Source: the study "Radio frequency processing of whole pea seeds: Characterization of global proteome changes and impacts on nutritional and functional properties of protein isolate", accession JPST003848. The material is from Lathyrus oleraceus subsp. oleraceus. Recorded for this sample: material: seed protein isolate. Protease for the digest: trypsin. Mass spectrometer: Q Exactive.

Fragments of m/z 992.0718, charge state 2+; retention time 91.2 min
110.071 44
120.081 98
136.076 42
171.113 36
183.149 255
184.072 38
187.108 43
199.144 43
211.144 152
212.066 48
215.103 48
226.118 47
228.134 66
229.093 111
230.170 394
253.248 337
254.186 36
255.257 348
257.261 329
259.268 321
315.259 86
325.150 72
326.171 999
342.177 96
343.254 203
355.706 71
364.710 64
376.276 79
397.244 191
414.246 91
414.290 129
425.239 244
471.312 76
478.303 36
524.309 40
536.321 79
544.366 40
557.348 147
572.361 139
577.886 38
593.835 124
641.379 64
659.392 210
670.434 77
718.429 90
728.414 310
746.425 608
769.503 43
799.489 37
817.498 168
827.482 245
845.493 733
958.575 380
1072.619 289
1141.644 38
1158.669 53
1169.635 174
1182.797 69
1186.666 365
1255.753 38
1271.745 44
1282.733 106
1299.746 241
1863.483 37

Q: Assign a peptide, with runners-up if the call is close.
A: [+229.1629]-LAGTSSVINNLPLDVVAA
Certainty: high

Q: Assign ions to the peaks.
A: 171.113 [internal-VA], 183.149 [internal-LP-CO], 187.108 [internal-SV], 199.144 [internal-VV], 211.144 [internal-LP], 215.103 [internal-DV], 228.134 [internal-IN], 229.093 [internal-NN], 230.170 [intact tag], 315.259 [a1], 326.171 [internal-PLD], 342.177 [internal-INN], 343.254 [b1], 414.290 [b2], 425.239 [internal-PLDV], 471.312 [b3], 524.309 [internal-PLDVV], 544.366 [a4], 572.361 [b4], 641.379 [b5-H2O], 659.392 [b5], 718.429 [a6], 728.414 [b6-H2O], 746.425 [b6], 817.498 [a7], 827.482 [b7-H2O], 845.493 [b7], 958.575 [b8], 1072.619 [b9], 1158.669 [a10], 1169.635 [b10-NH3], 1186.666 [b10], 1271.745 [a11], 1299.746 [b11]

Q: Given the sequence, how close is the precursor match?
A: Computed m/z 992.0698, giving +2.0 ppm error.